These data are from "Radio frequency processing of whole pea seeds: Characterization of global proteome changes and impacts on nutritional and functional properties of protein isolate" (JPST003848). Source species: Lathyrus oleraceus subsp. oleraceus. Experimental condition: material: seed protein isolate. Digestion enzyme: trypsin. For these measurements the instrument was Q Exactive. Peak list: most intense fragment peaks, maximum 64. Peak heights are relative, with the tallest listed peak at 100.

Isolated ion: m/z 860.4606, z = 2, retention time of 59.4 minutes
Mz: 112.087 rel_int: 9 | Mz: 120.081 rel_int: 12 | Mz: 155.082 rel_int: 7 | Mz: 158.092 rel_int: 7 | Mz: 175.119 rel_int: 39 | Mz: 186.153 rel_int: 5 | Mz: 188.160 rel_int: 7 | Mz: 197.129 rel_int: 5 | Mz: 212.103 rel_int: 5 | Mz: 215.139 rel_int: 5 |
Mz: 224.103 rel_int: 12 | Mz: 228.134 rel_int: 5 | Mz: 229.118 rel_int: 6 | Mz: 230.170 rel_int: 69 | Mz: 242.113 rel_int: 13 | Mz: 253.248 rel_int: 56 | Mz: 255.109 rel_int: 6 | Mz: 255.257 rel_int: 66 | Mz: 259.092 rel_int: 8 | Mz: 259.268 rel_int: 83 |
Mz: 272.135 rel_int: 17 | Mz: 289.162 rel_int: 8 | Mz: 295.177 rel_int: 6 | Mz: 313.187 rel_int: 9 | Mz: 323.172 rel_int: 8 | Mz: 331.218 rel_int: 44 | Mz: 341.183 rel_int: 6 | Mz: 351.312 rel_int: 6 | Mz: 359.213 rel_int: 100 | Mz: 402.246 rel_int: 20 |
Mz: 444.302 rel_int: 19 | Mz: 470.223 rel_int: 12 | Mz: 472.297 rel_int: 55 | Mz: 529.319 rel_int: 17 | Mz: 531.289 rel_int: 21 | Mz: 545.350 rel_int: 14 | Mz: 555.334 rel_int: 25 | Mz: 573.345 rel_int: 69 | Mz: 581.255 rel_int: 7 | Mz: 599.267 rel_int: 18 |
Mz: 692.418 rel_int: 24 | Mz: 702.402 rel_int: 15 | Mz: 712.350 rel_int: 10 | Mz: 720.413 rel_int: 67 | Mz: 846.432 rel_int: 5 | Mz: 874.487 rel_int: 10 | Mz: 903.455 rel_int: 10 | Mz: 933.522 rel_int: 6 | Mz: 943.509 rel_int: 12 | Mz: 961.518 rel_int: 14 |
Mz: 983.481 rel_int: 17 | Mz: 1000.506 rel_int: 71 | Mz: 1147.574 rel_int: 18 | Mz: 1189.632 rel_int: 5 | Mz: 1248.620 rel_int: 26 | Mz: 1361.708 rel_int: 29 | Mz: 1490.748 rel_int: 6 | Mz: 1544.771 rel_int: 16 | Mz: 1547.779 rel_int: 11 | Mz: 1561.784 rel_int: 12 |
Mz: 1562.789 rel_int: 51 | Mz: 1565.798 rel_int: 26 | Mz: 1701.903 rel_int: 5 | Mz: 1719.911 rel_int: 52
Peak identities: y1 +R 175.119, y2 +N 289.162, y3 +I 402.246, y4 +E 531.289, y7 +SVQ[Deamidated] 846.432, y8 +G 903.455, y9 +P 1000.506, y10 +F 1147.574, y11 +T 1248.620, y12 +L 1361.708, b1 +[TMT6plex]-E 359.213, b2 +L 472.297, b3 +T 573.345, b4 +F 720.413, b6 +PG 874.487, b7 +S 961.518, b9 +VQ[Deamidated] 1189.632, y1-NH3 158.092, y2-NH3 272.135, y9-NH3 983.481, b3-H2O 555.334, b4-H2O 702.402, b7-H2O 943.509, a1 331.218, a2 444.302, a3 545.350, a4 692.418, a7 933.522, p 1719.911, int(PG) 155.082, int(LT-H2O) 197.129, int(LT) 215.139, int(PGS-H2O) 224.103, int(IN) 228.134, int(VQ[Deamidated]) 229.118, int(PGS) 242.113, int(Q[Deamidated]E) 259.092, int(PGSV) 341.183, int(PGSVQ[Deamidated]) 470.223, int(PGSVQ[Deamidated]E) 599.267, immonium R-NH3 112.087, immonium F 120.081, cleaved tag 230.170
Call: [TMT6plex]-ELTFPGSVQ[Deamidated]EINR
Reliability: very strong
PTMs: a TMT 6/10/11-plex tag on the N-terminus and deamidation on Q9 | Chemical formula: C73[13C]4H123N18[15N]O25 | Monoisotopic mass: 1718.9042 Da | Intensity explained: 71% | From protein: Convicilin (cvc, Q9M3X6) | Protein positions: 564-576 | Protein's organism: Pisum sativum | Residues the ladder does not order: V8-Q9